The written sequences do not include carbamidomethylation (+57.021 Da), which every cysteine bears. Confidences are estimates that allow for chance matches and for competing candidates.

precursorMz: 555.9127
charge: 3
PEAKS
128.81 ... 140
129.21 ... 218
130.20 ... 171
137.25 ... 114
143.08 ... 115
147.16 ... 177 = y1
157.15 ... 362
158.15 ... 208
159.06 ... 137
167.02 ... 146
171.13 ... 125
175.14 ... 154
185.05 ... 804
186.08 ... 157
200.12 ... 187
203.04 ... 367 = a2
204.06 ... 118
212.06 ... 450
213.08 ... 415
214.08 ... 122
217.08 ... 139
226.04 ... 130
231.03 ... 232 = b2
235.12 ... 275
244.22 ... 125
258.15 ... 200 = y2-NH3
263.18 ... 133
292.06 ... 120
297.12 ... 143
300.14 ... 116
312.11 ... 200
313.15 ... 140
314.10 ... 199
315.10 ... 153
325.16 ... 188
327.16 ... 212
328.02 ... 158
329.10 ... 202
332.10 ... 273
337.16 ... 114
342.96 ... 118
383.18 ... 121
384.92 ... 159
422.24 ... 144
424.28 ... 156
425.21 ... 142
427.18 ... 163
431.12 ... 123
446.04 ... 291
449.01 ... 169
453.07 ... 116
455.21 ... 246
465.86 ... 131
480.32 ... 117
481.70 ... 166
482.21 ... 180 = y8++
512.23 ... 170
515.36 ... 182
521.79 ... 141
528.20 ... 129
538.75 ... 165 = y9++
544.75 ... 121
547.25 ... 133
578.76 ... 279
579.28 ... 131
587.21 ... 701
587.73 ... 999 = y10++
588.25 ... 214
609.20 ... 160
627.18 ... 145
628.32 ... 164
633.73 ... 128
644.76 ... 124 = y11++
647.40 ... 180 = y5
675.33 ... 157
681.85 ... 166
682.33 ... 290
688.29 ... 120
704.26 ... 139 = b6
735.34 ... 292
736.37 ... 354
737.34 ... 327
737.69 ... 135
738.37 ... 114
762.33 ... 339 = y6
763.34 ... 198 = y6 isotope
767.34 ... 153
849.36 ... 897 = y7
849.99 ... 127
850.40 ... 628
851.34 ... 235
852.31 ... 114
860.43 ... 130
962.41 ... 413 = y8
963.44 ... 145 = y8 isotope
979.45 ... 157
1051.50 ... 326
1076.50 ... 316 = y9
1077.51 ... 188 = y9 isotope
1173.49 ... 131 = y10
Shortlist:
1) DDFDPNLSDEENKK, 99%
Chemical formula: C69H104N18O30; Explained intensity: 25%; Bond coverage: 9 of 13; Source protein: Uncharacterized protein (Tery_3152, Q10ZP2); Residues: 32-45; Protein's organism: Trichodesmium erythraeum; Precursor neutral mass: 1664.716 Da; Order not shown by the fragments: E10-K13

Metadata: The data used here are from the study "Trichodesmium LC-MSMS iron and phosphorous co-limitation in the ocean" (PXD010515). Sample: Trichodesmium erythraeum IMS101. Experimental condition: strain: IMS101. Proteins were cut into peptides with trypsin. Note that the instrument was Orbitrap Fusion. MS2 resolution: low (0.5 m/z tolerance).